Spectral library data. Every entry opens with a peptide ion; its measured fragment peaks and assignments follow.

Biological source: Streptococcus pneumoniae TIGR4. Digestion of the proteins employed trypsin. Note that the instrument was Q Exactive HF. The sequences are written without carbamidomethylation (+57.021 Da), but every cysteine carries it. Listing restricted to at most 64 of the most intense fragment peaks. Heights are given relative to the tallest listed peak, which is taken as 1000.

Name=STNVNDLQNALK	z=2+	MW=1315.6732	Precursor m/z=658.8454
Peak m/z | abundance | Ion
186.125 | 1000 | 
915.481 | 787 | y8
147.113 | 770 | y1
285.118 | 631 | b3-H2O
129.103 | 596 | y1-H2O
130.087 | 534 | y1-NH3
303.131 | 496 | b3
189.088 | 479 | b2
171.077 | 470 | b2-H2O
161.091 | 469 | a2
686.435 | 426 | 
801.436 | 385 | y7
101.072 | 367 | 
116.071 | 316 | 
445.274 | 296 | y4
118.453 | 277 | 
143.119 | 251 | 
288.208 | 245 | 
$$$$
Probability: 99%

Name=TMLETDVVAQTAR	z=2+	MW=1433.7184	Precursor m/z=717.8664
Peak m/z | abundance | Ion
205.108 | 1000 | 
233.095 | 707 | b2
960.523 | 657 | y9
157.096 | 650 | 
645.361 | 343 | y6
744.431 | 331 | y7
1089.565 | 327 | y10
175.119 | 279 | y1
961.505 | 263 | 
546.286 | 261 | 
859.460 | 252 | y8
243.135 | 226 | internal LE
1202.645 | 202 | y11
1183.339 | 142 | 
438.176 | 139 | 
475.261 | 126 | y4
235.133 | 121 | 
211.145 | 108 | 
180.686 | 106 | 
$$$$
Probability: 99%